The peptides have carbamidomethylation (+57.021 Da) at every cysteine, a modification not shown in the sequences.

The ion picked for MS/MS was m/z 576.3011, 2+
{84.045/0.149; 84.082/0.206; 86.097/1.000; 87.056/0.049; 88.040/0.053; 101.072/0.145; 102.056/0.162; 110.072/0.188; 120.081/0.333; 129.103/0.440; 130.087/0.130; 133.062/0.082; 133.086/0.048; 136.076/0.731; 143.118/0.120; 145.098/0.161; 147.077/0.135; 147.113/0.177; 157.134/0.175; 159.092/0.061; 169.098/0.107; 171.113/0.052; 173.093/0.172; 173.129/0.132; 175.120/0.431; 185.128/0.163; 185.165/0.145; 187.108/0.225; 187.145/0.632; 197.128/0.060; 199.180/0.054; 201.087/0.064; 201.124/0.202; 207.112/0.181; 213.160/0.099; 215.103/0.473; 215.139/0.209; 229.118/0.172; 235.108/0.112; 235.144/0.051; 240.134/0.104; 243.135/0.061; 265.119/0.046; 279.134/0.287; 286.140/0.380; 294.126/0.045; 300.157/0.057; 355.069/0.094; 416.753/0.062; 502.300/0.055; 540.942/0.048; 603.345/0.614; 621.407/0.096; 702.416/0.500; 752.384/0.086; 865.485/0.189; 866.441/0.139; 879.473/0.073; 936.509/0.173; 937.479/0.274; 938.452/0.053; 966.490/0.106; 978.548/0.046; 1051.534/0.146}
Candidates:
  TLADFGITGEK	fairly confident, 90%
Mods: none; Molecular formula: C51H82N12O18; Bonds covered: 3 of 10; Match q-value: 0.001; Source protein: Probable electron transfer flavoprotein subunit beta (SMACR_04787, A0A8S9A5B2); Taxon: Sordaria macrospora; Precursor neutral mass: 1150.588 Da; Order taken from the database: T1-L2, D4-E10
Ions assigned:
y1 +K: 147.113
y8: 866.441
y9 +A: 937.479
b2 +TL: 215.139
y1-H2O: 129.103
y1-NH3: 130.087
b2-H2O: 197.128
a2: 187.145
int. LAD: 300.157
imm(E-H2O): 84.045
imm(K-NH3): 84.082
imm(L/I): 86.097
imm(D): 88.040
imm(E): 102.056
imm(F): 120.081

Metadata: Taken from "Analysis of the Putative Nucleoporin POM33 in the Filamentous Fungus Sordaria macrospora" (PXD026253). Sample organism: Sordaria macrospora. Cleaved with trypsin. Instrument used: Q Exactive HF. Fragments with a clear isotope pattern were recalculated as singly charged ions.